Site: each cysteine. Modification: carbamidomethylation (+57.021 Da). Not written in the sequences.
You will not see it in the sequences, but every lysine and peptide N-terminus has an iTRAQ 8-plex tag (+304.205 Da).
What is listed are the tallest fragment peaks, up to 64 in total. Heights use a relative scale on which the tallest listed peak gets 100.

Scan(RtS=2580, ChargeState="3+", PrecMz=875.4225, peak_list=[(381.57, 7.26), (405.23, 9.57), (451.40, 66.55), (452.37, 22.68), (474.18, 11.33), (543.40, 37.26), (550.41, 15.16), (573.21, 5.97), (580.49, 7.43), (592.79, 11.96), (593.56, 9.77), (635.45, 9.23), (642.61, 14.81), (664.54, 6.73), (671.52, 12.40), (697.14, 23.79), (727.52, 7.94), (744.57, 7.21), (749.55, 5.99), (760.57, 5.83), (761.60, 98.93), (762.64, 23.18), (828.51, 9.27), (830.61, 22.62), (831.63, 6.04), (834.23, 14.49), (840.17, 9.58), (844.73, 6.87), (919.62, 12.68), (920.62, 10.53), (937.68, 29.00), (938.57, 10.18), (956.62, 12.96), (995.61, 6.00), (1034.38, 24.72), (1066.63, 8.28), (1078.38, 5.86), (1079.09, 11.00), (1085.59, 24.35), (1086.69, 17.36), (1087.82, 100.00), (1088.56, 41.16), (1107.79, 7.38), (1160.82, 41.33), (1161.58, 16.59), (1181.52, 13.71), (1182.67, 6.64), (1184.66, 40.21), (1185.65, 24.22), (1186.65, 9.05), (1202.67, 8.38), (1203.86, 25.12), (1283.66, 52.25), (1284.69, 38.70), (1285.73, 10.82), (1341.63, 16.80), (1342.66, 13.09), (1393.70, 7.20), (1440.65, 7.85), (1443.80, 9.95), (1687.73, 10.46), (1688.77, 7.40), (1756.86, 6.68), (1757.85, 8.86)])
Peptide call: FQM[+15.9949]TQEVVCDECP[+15.9949]NVK
Conf.: fairly confident
Other candidates: -
PTMs: oxidation on M3 and oxidation on P13
Monoisotopic mass: 2623.2542 Da
Error: -3.2 ppm
Backbone bonds with an ion: 13 of 15
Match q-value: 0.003
From protein: DnaJ homolog subfamily B member 11 (Dnajb11, Q6TUG0)
Location: 185-200
Fragment ions: 451.40 is y1+; 543.40 is b6++; 550.41 is y2+; 580.49 is b2+; 642.61 is b8++; 664.54 is y3+; 671.52 is y8++; 727.52 is b3+; 760.57 is y4-NH3+; 761.60 is y10-H2O++; 828.51 is b4+; 844.73 is b11++; 919.62 is y5-H2O+; 937.68 is y5+; 956.62 is b5+; 1066.63 is y6+; 1085.59 is b6+; 1086.69 is b6+ isotope; 1087.82 is b15++; 1181.52 is y7+; 1182.67 is y7+ isotope; 1184.66 is b7+; 1185.65 is b7+ isotope; 1283.66 is b8+; 1284.69 is b8+ isotope; 1341.63 is y8+; 1342.66 is y8+ isotope; 1440.65 is y9+; 1443.80 is b9+; 1687.73 is b11+; 1688.77 is b11+ isotope

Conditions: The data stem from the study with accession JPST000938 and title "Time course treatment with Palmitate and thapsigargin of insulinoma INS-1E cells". Sample species: Rattus rattus. The sample: material: INS-1E insulinoma cells; strain: INS-1E. Digested with trypsin. Measured on LTQ Orbitrap Velos (CID). Expect fragment mass errors of up to 0.5 m/z.